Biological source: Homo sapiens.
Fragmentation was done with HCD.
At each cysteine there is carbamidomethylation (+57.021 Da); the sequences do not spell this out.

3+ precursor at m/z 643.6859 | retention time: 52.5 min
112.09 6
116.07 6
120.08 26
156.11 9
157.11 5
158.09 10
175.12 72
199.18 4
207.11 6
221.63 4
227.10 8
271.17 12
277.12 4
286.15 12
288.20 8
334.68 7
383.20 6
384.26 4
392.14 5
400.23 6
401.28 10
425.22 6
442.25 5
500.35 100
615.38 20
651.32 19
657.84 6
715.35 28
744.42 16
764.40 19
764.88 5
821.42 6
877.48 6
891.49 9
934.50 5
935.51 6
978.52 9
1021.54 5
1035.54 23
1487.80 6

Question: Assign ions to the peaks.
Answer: 112.09 imm(R-NH3), 120.08 imm(F), 157.11 y1-H2O, 158.09 y1-NH3, 175.12 y1, 221.63 b3^2+, 227.10 PE internal, 271.17 y2-NH3, 277.12 FE internal, 286.15 b2, 288.20 y2, 334.68 b5^2+, 383.20 ERP internal, 384.26 y3-NH3, 392.14 FED internal, 401.28 y3, 425.22 b3-NH3, 442.25 b3, 500.35 y4, 615.38 y5, 651.32 b5-NH3, 657.84 b11^2+, 715.35 b12^2+, 744.42 y6, 764.40 b6-NH3, 764.88 b13^2+, 821.42 b14^2+, 877.48 b7-NH3, 891.49 y7, 934.50 b8-NH3, 978.52 y8, 1021.54 b9-NH3, 1035.54 y9, 1487.80 y13

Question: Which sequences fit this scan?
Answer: {"RERPELLGSFEDVLIR": "high"}

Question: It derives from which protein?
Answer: EF-hand calcium-binding domain-containing protein 4A (CRACR2B, Q8N4Y2), residues 166 to 181.

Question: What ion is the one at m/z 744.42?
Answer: At m/z 744.42 the ion is y6, which denotes the last 6 residues (EDVLIR), charge 1+.

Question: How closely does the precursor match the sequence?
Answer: The computed m/z is 643.6899; the error is therefore -6.3 ppm.